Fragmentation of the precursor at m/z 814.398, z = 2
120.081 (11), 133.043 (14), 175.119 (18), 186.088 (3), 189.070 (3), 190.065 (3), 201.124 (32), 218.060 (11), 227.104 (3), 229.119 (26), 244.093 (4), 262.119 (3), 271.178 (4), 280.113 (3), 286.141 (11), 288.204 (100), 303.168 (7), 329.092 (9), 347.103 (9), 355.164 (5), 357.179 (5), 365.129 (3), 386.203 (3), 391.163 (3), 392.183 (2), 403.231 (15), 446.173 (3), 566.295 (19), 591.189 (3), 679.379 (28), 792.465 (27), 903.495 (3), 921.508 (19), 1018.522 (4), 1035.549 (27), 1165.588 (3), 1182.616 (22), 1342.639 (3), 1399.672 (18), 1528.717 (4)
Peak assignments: {"y1": 175.12, "y2": 288.20, "y3": 403.23, "y4": 566.30, "y5": 679.38, "y6": 792.47, "y7": 921.51, "y8": 1035.55, "y9": 1182.62, "y10": 1342.64, "y11": 1399.67, "y12": 1528.72, "b2": 229.12, "b3": 286.14, "b4": 446.17, "y2-NH3": 271.18, "y3-NH3": 386.20, "y7-H2O": 903.50, "y8-NH3": 1018.52, "y9-NH3": 1165.59, "a2": 201.12, "internal GC(+57.02)-CO": 190.07, "internal GC(+57.02)": 218.06, "internal NQ(+0.98)": 244.09, "internal FN": 262.12, "internal EGC(+57.02)-H2O": 329.09, "internal EGC(+57.02)": 347.10, "internal NQ(+0.98)L": 357.18, "internal GC(+57.02)F": 365.13, "internal FNQ(+0.98)": 391.16, "internal LYD": 392.18, "F immonium": 120.08, "C(cam) immonium": 133.04}
Proposed peptides:
1) VEGC(+57.02)FNQ(+0.98)LLYDIR, 0.98
Chemical formula: C72H110N18O23S | Calculated monoisotopic mass: 1626.7712 Da | Intensity explained: 95% | Bonds covered: 12 of 12 | Observed mass: 1626.781 Da

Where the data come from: Taxon: Homo sapiens. Sample details: clinical group: histologically normal; time: adult; material: kidney; extract: basic reversed-phase peptide fractionation; method: basic reversed-phase fractionation, LTQ Orbitrap Velos; fraction: 24. Peptides were produced with trypsin as the protease. These are HCD spectra.